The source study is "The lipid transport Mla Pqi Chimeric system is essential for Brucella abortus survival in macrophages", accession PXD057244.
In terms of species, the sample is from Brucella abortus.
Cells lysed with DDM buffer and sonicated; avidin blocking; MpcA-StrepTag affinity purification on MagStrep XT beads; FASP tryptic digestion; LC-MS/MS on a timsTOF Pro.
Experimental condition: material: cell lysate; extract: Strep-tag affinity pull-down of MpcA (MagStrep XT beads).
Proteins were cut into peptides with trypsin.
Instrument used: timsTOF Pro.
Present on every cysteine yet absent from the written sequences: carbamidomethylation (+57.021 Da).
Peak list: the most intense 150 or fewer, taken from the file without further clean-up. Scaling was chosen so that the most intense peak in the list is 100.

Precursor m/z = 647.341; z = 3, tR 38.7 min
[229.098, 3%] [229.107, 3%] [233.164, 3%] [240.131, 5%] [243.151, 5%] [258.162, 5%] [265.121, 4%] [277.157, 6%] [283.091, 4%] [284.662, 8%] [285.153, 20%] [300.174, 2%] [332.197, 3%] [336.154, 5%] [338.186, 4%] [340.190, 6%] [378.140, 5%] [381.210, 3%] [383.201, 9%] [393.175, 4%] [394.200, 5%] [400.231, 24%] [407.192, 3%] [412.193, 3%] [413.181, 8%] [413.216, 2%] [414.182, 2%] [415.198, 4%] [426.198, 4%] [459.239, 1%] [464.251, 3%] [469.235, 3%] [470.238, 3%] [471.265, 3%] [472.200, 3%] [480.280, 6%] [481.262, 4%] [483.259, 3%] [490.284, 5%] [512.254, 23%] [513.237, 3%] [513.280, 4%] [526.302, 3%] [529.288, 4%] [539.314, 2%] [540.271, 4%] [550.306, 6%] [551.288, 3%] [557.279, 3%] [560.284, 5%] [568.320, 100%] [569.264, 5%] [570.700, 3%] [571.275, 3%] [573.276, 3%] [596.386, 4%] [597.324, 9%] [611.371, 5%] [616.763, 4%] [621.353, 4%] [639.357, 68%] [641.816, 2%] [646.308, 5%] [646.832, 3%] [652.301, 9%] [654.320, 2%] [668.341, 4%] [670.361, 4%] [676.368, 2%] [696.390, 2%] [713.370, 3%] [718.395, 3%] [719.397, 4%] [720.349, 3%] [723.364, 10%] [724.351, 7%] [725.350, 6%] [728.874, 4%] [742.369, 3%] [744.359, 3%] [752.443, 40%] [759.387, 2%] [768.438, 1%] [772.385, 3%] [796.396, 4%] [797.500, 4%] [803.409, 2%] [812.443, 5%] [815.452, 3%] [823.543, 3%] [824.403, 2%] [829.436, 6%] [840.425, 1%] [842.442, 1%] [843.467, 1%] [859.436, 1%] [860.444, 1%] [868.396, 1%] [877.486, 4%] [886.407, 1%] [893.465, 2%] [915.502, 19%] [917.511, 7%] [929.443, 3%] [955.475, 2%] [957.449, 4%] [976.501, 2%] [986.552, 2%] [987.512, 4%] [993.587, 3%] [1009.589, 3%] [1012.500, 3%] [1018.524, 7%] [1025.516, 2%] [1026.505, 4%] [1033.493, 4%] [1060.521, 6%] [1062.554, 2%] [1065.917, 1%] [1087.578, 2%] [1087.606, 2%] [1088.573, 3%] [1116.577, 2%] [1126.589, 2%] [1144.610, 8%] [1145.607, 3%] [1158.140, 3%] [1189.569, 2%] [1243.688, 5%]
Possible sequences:
* NAVPSPMVGTAYLAPAPGAR | near certain, 99%
Mods: none | Source protein: Biotin carboxyl carrier protein of acetyl-CoA carboxylase (accB, Q57DK2) | Measured neutral mass: 1939.001 Da | Order not fixed by the main ion series: N1-V3, P4-S5, P6-M7, P17-R20
Peak labels:
  568.320 y6
  639.357 y7
  752.443 y8
  400.231 y4
  512.254 internal PSPMV
  285.153 b3
  915.502 y9
  383.201 y4-NH3
  1144.610 y12
  284.662 y6^2+
  413.181 internal PSPM
  336.154 internal TAY
  1243.688 y13
  796.396 b8
  415.198 internal SPMV
  393.175 internal GTAY
  551.288 y6-NH3
  469.235 b5
  1145.607 y12 iso1
  381.210 internal VPSP
  229.098 internal PM
  471.265 y5
  414.182 internal PSPM iso1
  1087.578 y11
  986.552 y10
  1025.516 b11
  1126.589 y12-H2O